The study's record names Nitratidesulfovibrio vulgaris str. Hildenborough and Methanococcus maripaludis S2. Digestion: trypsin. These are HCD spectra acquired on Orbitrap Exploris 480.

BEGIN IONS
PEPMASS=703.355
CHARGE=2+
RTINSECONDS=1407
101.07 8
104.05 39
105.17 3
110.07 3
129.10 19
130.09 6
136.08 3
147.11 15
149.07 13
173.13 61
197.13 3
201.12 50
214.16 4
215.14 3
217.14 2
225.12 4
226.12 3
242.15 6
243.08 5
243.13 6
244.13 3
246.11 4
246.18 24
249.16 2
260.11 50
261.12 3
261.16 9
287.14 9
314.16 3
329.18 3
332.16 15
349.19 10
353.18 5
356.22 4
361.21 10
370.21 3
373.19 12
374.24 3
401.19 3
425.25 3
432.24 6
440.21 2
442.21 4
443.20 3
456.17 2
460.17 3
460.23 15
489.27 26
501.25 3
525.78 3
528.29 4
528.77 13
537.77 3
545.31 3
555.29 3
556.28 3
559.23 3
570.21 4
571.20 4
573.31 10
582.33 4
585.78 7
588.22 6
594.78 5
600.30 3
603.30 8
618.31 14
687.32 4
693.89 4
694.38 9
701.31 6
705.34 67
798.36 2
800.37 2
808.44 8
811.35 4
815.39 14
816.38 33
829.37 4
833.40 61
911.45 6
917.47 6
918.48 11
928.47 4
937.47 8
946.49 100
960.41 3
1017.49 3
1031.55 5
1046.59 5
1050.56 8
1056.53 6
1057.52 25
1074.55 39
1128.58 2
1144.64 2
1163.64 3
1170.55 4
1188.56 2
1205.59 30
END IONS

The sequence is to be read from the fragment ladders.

Taking the precursor at m/z 703.355 with its charge of 2+, we get a neutral mass of 1404.695 Da.

From a start of water plus a proton (19.018), the y ions read from the C-terminal end:
y1 147.11: +128.09 = K
y2 246.18: +99.07 = V
y3 361.21: +115.03 = D
y4 432.24: +71.03 = A
y5 489.27: +57.03 = G
y6 618.31: +129.04 = E
y7 705.34: +87.03 = S
y8 833.40: +128.06 = Q
y9 946.49: +113.09 = L/I
y10 1074.55: +128.06 = Q
y11 1205.59: +131.04 = M
Delta mass, final y ion to intact peptide (MH+): 200.11 = possibly L/I + S, or T + V (order not shown)

b ions read from the N-terminal end; the starting point is a proton (1.007):
b2 201.12: +200.11 = possibly L/I + S, or T + V (order not shown)
b3 332.16: +131.04 = M
b5 573.31: +241.15 = possibly L/I + Q (order not shown)

Sequence with mass gaps: [200.11]MQLQSEGADVK. L = Leu or Ile.

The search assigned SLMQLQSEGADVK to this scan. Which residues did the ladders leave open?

SL accounts for the 200.11 gap (calc. 200.116).
Its calculated mass is 1404.692 Da, and the precursor gives 1404.695.

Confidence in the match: 99%
Labelled peaks: 101.07 -> Q immonium; 104.05 -> M immonium; 129.10 -> y1-H2O; 130.09 -> y1-NH3; 147.11 -> y1; 173.13 -> a2; 201.12 -> b2; 214.16 -> int(QL-CO); 242.15 -> int(QL); 246.18 -> y2; 260.11 -> int(MQ); 314.16 -> b3-H2O; 329.18 -> int(LQS); 332.16 -> b3; 361.21 -> y3; 370.21 -> int(QLQ); 373.19 -> int(LMQ); 432.24 -> y4; 442.21 -> b4-H2O; 443.20 -> b4-NH3; 489.27 -> y5; 501.25 -> int(MQLQ); 528.77 -> y10-H2O²⁺; 537.77 -> y10²⁺; 545.31 -> a5; 555.29 -> b5-H2O; 556.28 -> b5-NH3; 573.31 -> b5; 594.78 -> y11-NH3²⁺; 600.30 -> y6-H2O; 603.30 -> y11²⁺; 618.31 -> y6; 705.34 -> y7; 815.39 -> y8-H2O; 816.38 -> y8-NH3; 833.40 -> y8; 928.47 -> y9-H2O; 946.49 -> y9; 1056.53 -> y10-H2O; 1057.52 -> y10-NH3; 1074.55 -> y10; 1188.56 -> y11-NH3; 1205.59 -> y11